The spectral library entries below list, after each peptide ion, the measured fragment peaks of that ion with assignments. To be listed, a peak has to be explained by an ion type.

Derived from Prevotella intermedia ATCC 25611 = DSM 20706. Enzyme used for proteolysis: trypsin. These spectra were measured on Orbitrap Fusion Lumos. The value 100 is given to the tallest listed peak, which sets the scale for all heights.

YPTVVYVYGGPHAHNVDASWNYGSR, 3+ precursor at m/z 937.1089
110.07(8.8) [Imm-H] | 136.08(44.3) [Imm-Y] | 159.09(12.4) [Imm-W] | 171.11(12.0) [internal PT-28] | 173.13(9.0) [internal TV-28] |
175.12(9.8) [y1] | 181.10(22.4) [internal PT-18] | 199.11(22.9) [internal PT] | 201.12(14.2) [internal TV] | 233.13(31.1) [a2] |
235.14(11.4) [internal VY-28] | 261.12(31.0) [b2] | 263.14(12.1) [internal VY] | 280.17(31.8) [internal PTV-18] | 298.18(35.9) [internal PTV] |
300.19(7.3) [internal TVV] | 319.17(10.3) [y3] | 344.16(30.9) [b3-18] | 362.17(26.9) [b3] | 362.21(12.6) [internal VVY] |
397.24(29.7) [internal PTVV] | 433.24(17.2) [a4] | 443.23(19.1) [b4-18] | 461.24(17.8) [b4] | 482.23(12.1) [y4] |
532.31(22.1) [a5] | 542.30(8.2) [b5-18] | 560.31(20.6) [b5] | 596.28(9.9) [y5] | 855.89(23.6) [y15^2+] |
869.39(16.8) [y7] | 884.40(17.8) [y16^2+] | 912.91(47.5) [y17^2+] | 940.42(76.2) [y8] | 985.93(10.8) [y18-17^2+] |
994.44(63.9) [y18^2+] | 1043.97(54.4) [y19^2+] | 1055.45(44.2) [y9] | 1117.00(12.2) [y20-17^2+] | 1125.51(93.6) [y20^2+] |
1154.52(28.1) [y10] | 1166.53(14.6) [y21-17^2+] | 1175.04(59.9) [y21^2+] | 1175.54(100.0) [y21^2+ iso1] | 1224.58(22.3) [y22^2+] |
1268.56(52.5) [y11] | 1275.10(22.6) [y23^2+] | 1275.60(41.4) [y23^2+ iso1] | 1405.62(68.7) [y12] | 1476.65(28.3) [y13] |
1613.71(8.5) [y14]
Estimated probability: 99%

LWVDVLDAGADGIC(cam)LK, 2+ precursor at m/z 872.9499
272.18(57.1) [a2] | 300.17(100.0) [b2] | 314.17(28.8) [internal VDV] | 401.18(24.3) [internal WVD] | 420.23(43.7) [y3] |
514.27(30.7) [b4] | 590.33(77.1) [y5] | 705.36(22.8) [y6] | 833.42(58.8) [y8] | 904.45(52.5) [y9] |
1019.48(83.4) [y10] | 1132.57(61.6) [y11] | 1231.63(21.0) [y12] | 1346.66(49.7) [y13] | 1445.73(38.5) [y14]
Estimated probability: 99%

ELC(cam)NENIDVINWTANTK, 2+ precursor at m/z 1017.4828
129.10(13.5) [y1-18] | 133.04(75.8) [Imm-C(cam)] | 147.11(10.8) [y1] | 215.14(36.2) [a2] | 225.12(13.7) [b2-18] |
226.08(9.6) [internal NE-18] | 228.13(14.1) [internal NI] | 243.13(11.6) [b2] | 244.09(25.0) [internal NE] | 248.16(18.3) [y2] |
275.08(47.0) [internal C(cam)N] | 301.13(12.4) [internal NW] | 345.18(10.5) [y3-17] | 362.20(44.8) [y3] | 385.15(44.8) [b3-18] |
403.16(16.9) [b3] | 404.12(36.0) [internal C(cam)NE] | 433.24(61.6) [y4] | 442.23(16.7) [internal NIDV] | 517.21(11.9) [b4] |
518.17(20.8) [internal C(cam)NEN] | 534.29(94.0) [y5] | 628.24(40.6) [b5-18] | 646.25(20.1) [b5] | 720.37(56.0) [y6] |
743.27(14.2) [b6-17] | 817.38(16.2) [y7-17] | 834.41(93.3) [y7] | 855.36(19.6) [b7-18] | 930.47(11.6) [y8-17] |
947.49(70.8) [y8] | 1046.56(38.3) [y9] | 1143.57(9.5) [y10-18] | 1144.57(15.9) [y10-17] | 1161.59(100.0) [y10] |
1274.67(33.2) [y11] | 1371.68(11.4) [y12-17] | 1388.71(33.4) [y12] | 1517.76(11.9) [y13] | 1631.80(9.8) [y14]
Estimated probability: 99%

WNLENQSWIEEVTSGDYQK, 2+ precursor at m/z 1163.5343
129.10(10.0) [y1-18] | 130.09(6.5) [y1-17] | 136.08(9.9) [Imm-Y] | 147.11(11.4) [y1] | 159.09(55.7) [Imm-W] |
200.14(7.8) [internal NL-28] | 215.14(6.3) [internal LE-28] | 228.13(10.2) [internal NL] | 243.11(13.7) [internal NQ] | 243.13(6.3) [internal LE] |
257.16(6.5) [y2-18] | 258.14(15.5) [y2-17] | 275.17(16.4) [y2] | 284.10(45.3) [b2-17] | 292.13(13.2) [internal YQ] |
301.13(77.7) [b2] | 330.14(6.0) [internal NQS] | 357.18(18.3) [internal NLE] | 361.13(7.3) [internal TSGD] | 397.19(11.0) [b3-17] |
414.21(29.2) [b3] | 438.23(41.0) [y3] | 526.23(8.4) [b4-17] | 543.26(13.8) [b4] | 553.26(13.2) [y4] |
610.28(41.9) [y5] | 640.27(10.4) [b5-17] | 697.31(52.8) [y6] | 768.33(14.9) [b6-17] | 780.35(6.5) [y7-18] |
798.36(100.0) [y7] | 855.36(9.0) [b7-17] | 897.43(39.4) [y8] | 1008.46(10.5) [y9-18] | 1026.47(37.8) [y9] |
1137.51(17.0) [y10-18] | 1155.52(59.0) [y10] | 1268.60(49.7) [y11] | 1454.68(38.1) [y12] | 1523.70(6.1) [y13-18] |
1541.71(33.9) [y13] | 1652.74(6.0) [y14-17] | 1669.77(8.6) [y14] | 1783.81(14.0) [y15]
Estimated probability: 99%